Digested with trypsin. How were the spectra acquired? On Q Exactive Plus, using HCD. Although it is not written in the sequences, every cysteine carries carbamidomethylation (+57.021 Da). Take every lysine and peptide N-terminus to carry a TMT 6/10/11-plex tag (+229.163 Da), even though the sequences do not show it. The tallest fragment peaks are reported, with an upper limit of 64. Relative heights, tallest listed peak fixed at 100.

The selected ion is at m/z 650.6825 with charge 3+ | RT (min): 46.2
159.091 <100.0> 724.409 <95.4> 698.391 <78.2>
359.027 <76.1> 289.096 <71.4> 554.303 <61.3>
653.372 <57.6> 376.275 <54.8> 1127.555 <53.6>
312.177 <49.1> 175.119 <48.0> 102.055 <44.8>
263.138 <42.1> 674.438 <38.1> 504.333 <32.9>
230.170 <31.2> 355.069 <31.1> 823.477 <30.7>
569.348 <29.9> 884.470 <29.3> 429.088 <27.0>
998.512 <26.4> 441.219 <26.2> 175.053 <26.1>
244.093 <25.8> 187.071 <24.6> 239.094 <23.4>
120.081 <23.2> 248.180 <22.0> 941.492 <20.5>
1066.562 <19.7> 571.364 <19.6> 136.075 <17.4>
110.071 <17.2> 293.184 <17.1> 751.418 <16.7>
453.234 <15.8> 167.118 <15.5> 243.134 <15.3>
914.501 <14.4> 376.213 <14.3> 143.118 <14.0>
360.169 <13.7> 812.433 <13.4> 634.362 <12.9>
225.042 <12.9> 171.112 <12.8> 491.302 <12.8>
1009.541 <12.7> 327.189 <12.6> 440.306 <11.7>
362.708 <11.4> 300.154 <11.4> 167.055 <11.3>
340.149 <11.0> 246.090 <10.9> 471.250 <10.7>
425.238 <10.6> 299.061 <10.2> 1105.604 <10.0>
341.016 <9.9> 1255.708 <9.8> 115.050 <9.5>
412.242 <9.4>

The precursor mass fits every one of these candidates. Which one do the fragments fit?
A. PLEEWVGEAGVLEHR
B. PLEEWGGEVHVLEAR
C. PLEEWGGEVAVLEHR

C, i.e. PLEEWGGEVAVLEHR.

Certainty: 0.99
Assignments: imm(E) (102.055); imm(H) (110.071); internal-GG (115.050); internal-VA-CO (143.118); imm(W) (159.091); internal-VA (171.112); y1 (175.119); internal-GE (187.071); whole tag (230.170); internal-LE (243.134); internal-GGE (244.093); internal-EVA (300.154); y2 (312.177); y5++ (327.189); y6++ (362.708); y7++ (412.242); b2 (440.306); y3 (441.219); y4 (554.303); b3 (569.348); y5 (653.372); b4 (698.391); y6 (724.409); y7 (823.477); b5 (884.470); b6 (941.492); b7 (998.512); y9 (1009.541); y10 (1066.562); b8 (1127.555)